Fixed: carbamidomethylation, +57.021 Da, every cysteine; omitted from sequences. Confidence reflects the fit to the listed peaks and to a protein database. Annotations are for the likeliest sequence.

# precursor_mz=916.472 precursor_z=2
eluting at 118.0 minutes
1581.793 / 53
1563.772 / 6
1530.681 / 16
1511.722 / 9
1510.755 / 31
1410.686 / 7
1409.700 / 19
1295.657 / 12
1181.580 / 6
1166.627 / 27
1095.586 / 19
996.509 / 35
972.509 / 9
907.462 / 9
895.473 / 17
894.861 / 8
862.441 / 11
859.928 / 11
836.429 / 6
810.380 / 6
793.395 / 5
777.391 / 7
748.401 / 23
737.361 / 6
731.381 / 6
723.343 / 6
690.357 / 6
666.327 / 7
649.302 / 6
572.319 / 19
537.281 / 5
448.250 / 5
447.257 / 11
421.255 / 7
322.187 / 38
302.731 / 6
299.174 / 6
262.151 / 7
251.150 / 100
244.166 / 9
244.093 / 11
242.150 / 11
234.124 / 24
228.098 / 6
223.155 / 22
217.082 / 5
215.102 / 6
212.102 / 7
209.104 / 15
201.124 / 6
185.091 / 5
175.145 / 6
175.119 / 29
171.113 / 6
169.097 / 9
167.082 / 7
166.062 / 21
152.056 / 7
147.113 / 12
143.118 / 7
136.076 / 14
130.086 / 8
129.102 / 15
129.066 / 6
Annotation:
- 143.118: int. AV-CO
- 171.113: int. AV
- 175.119: y_1
- 201.124: int. VT
- 209.104: int. HA
- 223.155: a_2
- 244.093: int. NE
- 251.150: b_2
- 322.187: b_3
- 421.255: y_3
- 537.281: b_5
- 649.302: b_6-NH3
- 666.327: b_6
- 731.381: y_6-NH3
- 737.361: b_7
- 748.401: y_6
- 836.429: b_8
- 859.928: y_15(2+)
- 895.473: y_7
- 907.462: p-H2O(2+)
- 996.509: y_8
- 1095.586: y_9
- 1166.627: y_10
- 1181.580: b_11
- 1295.657: y_11
- 1409.700: y_12
- 1510.755: b_14
- 1563.772: y_14-H2O
- 1581.793: y_14
Interpretation: LHATNEAVTFPTEVFR, 99%
Elemental formula: C83H126N22O25
Observed mass: 1830.929 Da
Order taken from the database: T12-E13

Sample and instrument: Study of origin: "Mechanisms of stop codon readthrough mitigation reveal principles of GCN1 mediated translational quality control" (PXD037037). The study's record names Caenorhabditis elegans and Homo sapiens. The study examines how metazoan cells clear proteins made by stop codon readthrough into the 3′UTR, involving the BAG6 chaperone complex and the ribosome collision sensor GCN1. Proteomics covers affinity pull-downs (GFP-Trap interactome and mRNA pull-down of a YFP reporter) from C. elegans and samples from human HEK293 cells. Digestion: trypsin. Data were collected with HCD fragmentation on Q Exactive HF.